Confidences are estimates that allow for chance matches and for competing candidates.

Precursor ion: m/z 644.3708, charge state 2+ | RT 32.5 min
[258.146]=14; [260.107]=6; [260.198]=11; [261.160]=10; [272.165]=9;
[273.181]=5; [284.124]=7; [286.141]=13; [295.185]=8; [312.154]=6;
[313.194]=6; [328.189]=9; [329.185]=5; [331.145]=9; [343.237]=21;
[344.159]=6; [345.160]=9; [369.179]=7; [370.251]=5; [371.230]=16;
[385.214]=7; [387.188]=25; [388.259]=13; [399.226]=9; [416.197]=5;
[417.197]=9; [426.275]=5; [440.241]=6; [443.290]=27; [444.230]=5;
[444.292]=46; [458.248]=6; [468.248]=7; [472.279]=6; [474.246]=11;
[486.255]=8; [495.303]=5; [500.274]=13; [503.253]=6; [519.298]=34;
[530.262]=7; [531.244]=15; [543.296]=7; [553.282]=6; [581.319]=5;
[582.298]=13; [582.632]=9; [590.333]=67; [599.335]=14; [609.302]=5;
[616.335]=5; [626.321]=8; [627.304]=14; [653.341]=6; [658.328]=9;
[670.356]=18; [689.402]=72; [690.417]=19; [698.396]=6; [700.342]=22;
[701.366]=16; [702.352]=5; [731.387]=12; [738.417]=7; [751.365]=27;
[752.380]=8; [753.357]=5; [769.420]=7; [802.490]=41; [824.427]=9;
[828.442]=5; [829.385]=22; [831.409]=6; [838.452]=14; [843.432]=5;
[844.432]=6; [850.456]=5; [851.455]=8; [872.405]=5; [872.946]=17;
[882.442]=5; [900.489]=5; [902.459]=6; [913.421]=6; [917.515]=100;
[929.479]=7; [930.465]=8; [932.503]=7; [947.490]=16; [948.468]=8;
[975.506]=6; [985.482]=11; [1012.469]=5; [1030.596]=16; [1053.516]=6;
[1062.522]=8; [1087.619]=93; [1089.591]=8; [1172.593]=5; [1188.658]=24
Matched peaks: 260.198 (y2 +IK), 388.259 (y3 +Q), 519.298 (y4 +M), 590.333 (y5 +A), 689.402 (y6 +V), 802.490 (y7 +L), 917.515 (y8 +D), 1030.596 (y9 +L), 1087.619 (y10 +G), 1188.658 (y11 +T), 258.146 (b3 +VTG), 371.230 (b4 +L), 486.255 (b5 +D), 599.335 (b6 +L), 698.396 (b7 +V), 900.489 (b9 +AM), 468.248 (b5-H2O), 581.319 (b6-H2O), 343.237 (a4), 260.107 (internal MQ), 286.141 (internal GLD), 328.189 (internal DLV), 331.145 (internal AMQ), 387.188 (internal TGLD), 399.226 (internal GLDL), 444.230 (internal AMQI)
Best match: VTGLDLVAMQIK (0.99)
Modified residues: none | Backbone bonds with an ion: 10 of 11 | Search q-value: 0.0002 | From protein: Propionyl-CoA carboxylase, alpha subunit (pccA, Q1DDA2) | Measured neutral mass: 1286.727 Da | Order not shown by the fragments: I11-K12

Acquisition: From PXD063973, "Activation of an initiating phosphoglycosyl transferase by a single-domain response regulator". Sample organism: Myxococcus xanthus DK 1622. Proteolysis: trypsin. Instrument: Orbitrap Exploris 480, HCD.